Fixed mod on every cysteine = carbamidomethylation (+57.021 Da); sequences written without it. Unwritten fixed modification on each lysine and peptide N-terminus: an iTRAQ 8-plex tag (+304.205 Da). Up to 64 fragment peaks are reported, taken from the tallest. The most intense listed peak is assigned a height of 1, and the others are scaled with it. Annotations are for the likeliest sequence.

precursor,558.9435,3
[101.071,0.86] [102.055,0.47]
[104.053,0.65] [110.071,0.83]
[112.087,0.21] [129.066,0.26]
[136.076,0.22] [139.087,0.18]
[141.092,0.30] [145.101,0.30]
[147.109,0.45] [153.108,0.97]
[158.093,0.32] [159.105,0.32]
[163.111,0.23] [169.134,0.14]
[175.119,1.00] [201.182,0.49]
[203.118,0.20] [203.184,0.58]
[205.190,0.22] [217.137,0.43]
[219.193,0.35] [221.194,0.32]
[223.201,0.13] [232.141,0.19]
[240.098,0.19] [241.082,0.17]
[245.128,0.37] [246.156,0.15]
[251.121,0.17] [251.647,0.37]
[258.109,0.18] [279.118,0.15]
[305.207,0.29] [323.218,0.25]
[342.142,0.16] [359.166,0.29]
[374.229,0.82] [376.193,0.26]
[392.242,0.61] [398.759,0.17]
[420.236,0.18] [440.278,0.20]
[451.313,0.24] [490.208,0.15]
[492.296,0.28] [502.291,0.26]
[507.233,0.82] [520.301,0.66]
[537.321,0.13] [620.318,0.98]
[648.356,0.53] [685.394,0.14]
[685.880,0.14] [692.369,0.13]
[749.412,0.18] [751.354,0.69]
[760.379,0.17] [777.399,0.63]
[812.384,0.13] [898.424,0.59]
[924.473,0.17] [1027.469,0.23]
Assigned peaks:
y1 +R 175.119
y3 +NS 376.193
y4 +M 507.233
y5 +L 620.318
y6 +M 751.354
y7 +F 898.424
y8 +E 1027.469
b1 +S 392.242
b2 +Q 520.301
b3 +Q 648.356
b4 +E 777.399
b5 +F 924.473
y1-NH3 158.093
y2-NH3 245.128
y3-NH3 359.166
y4-NH3 490.208
b2-H2O 502.291
b4-NH3 760.379
a4 749.412
internal-QE-H2O 240.098
internal-FM-CO 251.121
internal-QE 258.109
internal-FM 279.118
imm. Q 101.071
imm. E 102.055
imm. M 104.053
imm. R-NH3 112.087
Peptide candidates:
  SQQEFMLMNSR | 0.99
PTMs: only the fixed ones
Chemical formula: C63[13C]7H115N20[15N]O22S2
Error: -5.1 ppm
Backbone bonds with an ion: 9 of 10
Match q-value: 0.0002
Protein: Plasminogen receptor with a C-terminal lysine (PLGRKT, A0A8C2Y112)
Species: Capra hircus
Observed mass: 1673.809 Da

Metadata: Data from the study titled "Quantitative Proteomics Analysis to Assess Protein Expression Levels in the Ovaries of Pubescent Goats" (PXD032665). The biological material was derived from Capra hircus. Sample details: strain: Anhui white goat; material: ovary; itraq mix: prepubertal and pubertal ovaries. Proteolysis: trypsin. The data come from Q Exactive HF.